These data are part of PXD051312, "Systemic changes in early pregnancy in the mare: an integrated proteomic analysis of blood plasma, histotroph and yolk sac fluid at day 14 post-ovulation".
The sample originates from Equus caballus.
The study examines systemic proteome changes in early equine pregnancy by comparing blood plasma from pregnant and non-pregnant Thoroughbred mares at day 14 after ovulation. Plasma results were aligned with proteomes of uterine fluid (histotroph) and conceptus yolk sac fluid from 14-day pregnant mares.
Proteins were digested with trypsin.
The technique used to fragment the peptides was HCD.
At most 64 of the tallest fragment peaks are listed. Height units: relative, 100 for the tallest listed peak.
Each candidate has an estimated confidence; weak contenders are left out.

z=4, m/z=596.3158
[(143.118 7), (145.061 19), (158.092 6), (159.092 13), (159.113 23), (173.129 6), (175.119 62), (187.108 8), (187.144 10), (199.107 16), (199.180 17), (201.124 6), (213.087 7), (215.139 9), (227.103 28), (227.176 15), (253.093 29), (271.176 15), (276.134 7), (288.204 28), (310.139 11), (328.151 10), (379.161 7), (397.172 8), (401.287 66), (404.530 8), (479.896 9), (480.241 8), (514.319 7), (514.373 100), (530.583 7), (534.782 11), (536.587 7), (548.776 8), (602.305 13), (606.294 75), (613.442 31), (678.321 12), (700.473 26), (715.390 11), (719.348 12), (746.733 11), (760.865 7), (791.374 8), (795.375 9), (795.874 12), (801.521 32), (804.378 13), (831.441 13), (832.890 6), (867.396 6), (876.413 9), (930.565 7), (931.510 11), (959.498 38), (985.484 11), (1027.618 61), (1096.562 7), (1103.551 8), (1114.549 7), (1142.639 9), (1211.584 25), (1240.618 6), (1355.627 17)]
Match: GSPETRLSFQHDPETSVLILR
Probability: 99%
Chemical formula: C104H168N30O34
Mass error: +0.1 ppm
Intensity explained: 66%
Cleavages seen: 12 of 20
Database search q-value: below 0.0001
Neutral mass: 2381.234 Da
Order not fixed by the main ion series: G1-S2, P3-Q10
Ion assignments: {"b2": 145.061, "y1-NH3": 158.092, "internal SV-CO": 159.113, "internal LS-CO": 173.129, "y1": 175.119, "internal SV": 187.108, "internal PE-CO": 199.107, "internal LI-CO": 199.180, "internal LS": 201.124, "internal DP": 213.087, "internal PE": 227.103, "internal LI": 227.176, "internal HD": 253.093, "y2-NH3": 271.176, "internal FQ": 276.134, "y2": 288.204, "internal PET-H2O": 310.139, "internal PET": 328.151, "y3": 401.287, "y9^2": 514.319, "y4": 514.373, "y5": 613.442, "b12^2": 678.321, "y6": 700.473, "y19^3": 746.733, "b14^2": 791.374, "y7": 801.521, "b15-H2O^2": 832.890, "b16-H2O^2": 876.413, "y8": 930.565, "y9": 1027.618, "b10": 1103.551, "y10": 1142.639, "b11": 1240.618, "b12": 1355.627}